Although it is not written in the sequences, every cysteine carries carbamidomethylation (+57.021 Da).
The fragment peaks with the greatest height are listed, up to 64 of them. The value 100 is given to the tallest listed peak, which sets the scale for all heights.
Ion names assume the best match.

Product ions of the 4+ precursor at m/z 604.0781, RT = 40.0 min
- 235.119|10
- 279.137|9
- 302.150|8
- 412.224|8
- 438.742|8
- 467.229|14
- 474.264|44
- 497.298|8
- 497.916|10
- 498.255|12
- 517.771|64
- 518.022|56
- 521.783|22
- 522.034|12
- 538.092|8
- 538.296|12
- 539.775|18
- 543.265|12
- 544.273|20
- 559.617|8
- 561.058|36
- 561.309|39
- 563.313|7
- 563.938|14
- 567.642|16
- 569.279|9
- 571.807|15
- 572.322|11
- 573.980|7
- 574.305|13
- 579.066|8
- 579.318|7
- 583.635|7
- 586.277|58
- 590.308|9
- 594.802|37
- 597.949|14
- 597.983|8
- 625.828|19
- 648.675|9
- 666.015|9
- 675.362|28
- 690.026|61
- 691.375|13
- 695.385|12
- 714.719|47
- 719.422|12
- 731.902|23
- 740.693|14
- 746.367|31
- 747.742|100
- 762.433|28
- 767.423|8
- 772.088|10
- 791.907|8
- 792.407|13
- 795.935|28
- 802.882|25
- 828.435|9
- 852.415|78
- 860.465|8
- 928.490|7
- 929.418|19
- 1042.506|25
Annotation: 412.224: b8^2; 561.058: y20^4; 561.309: y20^4 M+1; 590.308: y9^2; 625.828: y10^2; 675.362: y11^2; 695.385: b7; 714.719: y19^3; 731.902: y12^2; 747.742: y20^3; 767.423: y13^2; 795.935: b16^2; 928.490: y16^2
Match: TAVAKSHQGAIVAIENSERRIY, probability 99%
Mods: none
Calculated monoisotopic mass: 2412.2874 Da
Precursor mass error: -1.7 ppm
Matched intensity: 28%
Bond coverage: 11 of 21
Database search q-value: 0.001

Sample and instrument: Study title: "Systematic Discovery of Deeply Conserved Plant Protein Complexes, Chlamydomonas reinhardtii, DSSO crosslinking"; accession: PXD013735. In terms of species, the sample is from Chlamydomonas reinhardtii. Protease: chymotrypsin. Instrument: Orbitrap Fusion Lumos, CID.